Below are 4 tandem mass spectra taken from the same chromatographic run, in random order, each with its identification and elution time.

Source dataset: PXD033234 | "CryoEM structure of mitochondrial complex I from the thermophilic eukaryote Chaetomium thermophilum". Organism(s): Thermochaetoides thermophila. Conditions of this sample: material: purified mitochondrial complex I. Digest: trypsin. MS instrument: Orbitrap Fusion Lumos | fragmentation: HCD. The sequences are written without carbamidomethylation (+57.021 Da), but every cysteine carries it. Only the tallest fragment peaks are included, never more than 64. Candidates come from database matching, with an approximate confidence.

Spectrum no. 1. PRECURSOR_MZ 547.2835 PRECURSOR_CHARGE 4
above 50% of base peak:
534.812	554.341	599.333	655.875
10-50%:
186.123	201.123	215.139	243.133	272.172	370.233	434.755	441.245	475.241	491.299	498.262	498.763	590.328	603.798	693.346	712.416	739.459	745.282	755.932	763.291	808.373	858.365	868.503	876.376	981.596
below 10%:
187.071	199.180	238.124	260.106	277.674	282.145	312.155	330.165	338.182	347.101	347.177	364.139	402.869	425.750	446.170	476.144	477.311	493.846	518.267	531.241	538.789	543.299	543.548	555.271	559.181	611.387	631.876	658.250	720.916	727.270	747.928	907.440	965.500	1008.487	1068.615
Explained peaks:
* 272.172 = y2 +PR
* 554.341 = y5 +PGK
* 277.674 = y5++
* 739.459 = y7 +GK
* 370.233 = y7++
* 868.503 = y8 +E
* 434.755 = y8++
* 491.299 = y9++ +L
* 1068.615 = y10 +S
* 534.812 = y10++
* 599.333 = y11++ +E
* 655.875 = y12++ +I
* 712.416 = y13++ +L
* 755.932 = y14++ +S
* 260.106 = b2 +VC
* 446.170 = b4 +GE
* 763.291 = b7 +ETS
* 876.376 = b8 +L
* 425.750 = y8-H2O++
* 590.328 = y11-H2O++
* 658.250 = b6-H2O
* 745.282 = b7-H2O
* 858.365 = b8-H2O
* 808.373 = b15-NH3++
* 186.123 = internal GK
* 187.071 = internal GE
* 201.123 = internal SL
* 215.139 = internal IE-CO
* 243.133 = internal IE
* 312.155 = internal IES-H2O
* 330.165 = internal IES
* 347.101 = internal CGE
* 476.144 = internal CGEE
Rank 1: VCGEETSLIESLEGKPGKPR (confidence 99%)
RT (min): 35.6

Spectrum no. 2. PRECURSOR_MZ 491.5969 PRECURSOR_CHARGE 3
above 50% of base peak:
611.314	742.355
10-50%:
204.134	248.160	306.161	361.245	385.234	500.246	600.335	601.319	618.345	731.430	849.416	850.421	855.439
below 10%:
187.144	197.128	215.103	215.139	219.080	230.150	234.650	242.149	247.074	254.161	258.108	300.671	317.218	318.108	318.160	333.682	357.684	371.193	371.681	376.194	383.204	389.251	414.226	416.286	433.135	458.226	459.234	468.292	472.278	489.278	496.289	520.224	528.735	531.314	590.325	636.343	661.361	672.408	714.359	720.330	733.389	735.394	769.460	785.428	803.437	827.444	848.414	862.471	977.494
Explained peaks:
* 248.160 = y2 +TK
* 361.245 = y3 +L
* 618.345 = y5 +QE
* 731.430 = y6 +L
* 862.471 = y7 +M
* 977.494 = y8 +D
* 254.161 = b2 +PR
* 383.204 = b3 +E
* 496.289 = b4 +I
* 611.314 = b5 +D
* 306.161 = b5++
* 742.355 = b6 +M
* 371.681 = b6++
* 855.439 = b7 +L
* 230.150 = y2-H2O
* 472.278 = y4-H2O
* 600.335 = y5-H2O
* 601.319 = y5-NH3
* 300.671 = y5-H2O++
* 468.292 = a4
* 714.359 = a6
* 827.444 = a7
* 187.144 = internal LT-CO
* 197.128 = internal LT-H2O
* 215.139 = internal LT
* 219.080 = internal DM-CO
* 242.149 = internal LQ
* 247.074 = internal DM
* 258.108 = internal QE
* 371.193 = internal LQE
Rank 1: PREIDMLQELTK (confidence 99%)
RT (min): 39.3

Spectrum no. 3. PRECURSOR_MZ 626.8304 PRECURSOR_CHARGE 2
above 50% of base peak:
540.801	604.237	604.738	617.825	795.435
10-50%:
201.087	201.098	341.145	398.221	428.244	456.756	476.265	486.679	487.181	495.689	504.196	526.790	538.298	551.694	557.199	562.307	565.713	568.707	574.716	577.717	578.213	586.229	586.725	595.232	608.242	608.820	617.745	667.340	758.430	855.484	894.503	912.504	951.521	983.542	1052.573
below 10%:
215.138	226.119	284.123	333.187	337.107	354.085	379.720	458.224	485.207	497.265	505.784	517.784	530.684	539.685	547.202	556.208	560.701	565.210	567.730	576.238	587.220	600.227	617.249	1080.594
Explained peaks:
* 538.298 = y4
* 667.340 = y5 +E
* 795.435 = y6 +K
* 398.221 = y6++
* 894.503 = y7 +V
* 951.521 = y8 +G
* 476.265 = y8++
* 1052.573 = y9 +T
* 526.790 = y9++
* 562.307 = y10++ +A
* 201.087 = b2 +EA
* 458.224 = b5 +TGV
* 517.784 = y9-H2O++
* 284.123 = b3-H2O
* 341.145 = b4-H2O
* 617.825 = prec-H2O++
Rank 1: EATGVKEYTVR (confidence 99%)
RT (min): 24.9

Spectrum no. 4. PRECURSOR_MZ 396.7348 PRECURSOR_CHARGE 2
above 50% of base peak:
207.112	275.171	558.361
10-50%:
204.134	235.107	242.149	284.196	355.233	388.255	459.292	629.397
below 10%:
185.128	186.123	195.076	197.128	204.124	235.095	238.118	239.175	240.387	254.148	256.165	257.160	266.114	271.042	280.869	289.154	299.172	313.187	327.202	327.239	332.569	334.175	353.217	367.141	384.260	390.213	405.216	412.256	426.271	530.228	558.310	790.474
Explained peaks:
* 204.134 = y2 +GK
* 275.171 = y3 +A
* 388.255 = y4 +L
* 459.292 = y5 +A
* 558.361 = y6 +V
* 629.397 = y7 +A
* 235.107 = b2 +YA
* 334.175 = b3 +V
* 405.216 = b4 +A
* 186.123 = y2-H2O
* 257.160 = y3-H2O
* 207.112 = a2
* 185.128 = internal AL
* 242.149 = internal AVA
* 256.165 = internal ALA
* 284.196 = internal VAL
* 313.187 = internal ALAG
* 355.233 = internal AVAL
Rank 1: YAVALAGK (confidence 99%)
RT (min): 28.8